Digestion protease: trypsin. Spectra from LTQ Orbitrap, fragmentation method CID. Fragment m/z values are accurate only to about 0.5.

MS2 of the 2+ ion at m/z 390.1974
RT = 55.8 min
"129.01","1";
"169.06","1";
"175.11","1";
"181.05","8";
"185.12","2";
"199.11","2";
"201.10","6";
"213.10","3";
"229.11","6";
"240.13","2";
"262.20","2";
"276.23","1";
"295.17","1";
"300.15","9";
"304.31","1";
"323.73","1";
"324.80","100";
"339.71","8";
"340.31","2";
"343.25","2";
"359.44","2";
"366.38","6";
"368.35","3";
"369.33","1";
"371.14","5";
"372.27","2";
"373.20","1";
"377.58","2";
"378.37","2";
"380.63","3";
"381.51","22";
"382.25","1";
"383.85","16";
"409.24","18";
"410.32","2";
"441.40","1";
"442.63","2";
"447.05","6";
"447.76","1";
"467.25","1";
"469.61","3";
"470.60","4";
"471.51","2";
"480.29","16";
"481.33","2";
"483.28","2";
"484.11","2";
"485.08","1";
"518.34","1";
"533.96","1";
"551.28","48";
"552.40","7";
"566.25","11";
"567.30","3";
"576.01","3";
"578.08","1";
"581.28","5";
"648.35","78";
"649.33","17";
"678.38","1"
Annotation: 262.20 y2 +SR, 409.24 y3 +F, 480.29 y4 +A, 551.28 y5 +A, 648.35 y6 +P, 324.80 y6²⁺, 229.11 b2 +MP, 300.15 b3 +A, 371.14 b4 +A, 201.10 a2, 381.51 precursor-H2O²⁺, 410.32 y3+i, 481.33 y4+i, 552.40 y5+i, 649.33 y6+i
Ranking:
* MPAAFSR | 0.99
Modifications: none
Formula: C34H54N10O9S
Mass error: +0.8 ppm
Intensity explained: 73%
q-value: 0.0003
Neutral mass: 778.380 Da
Order taken from the database: S6-R7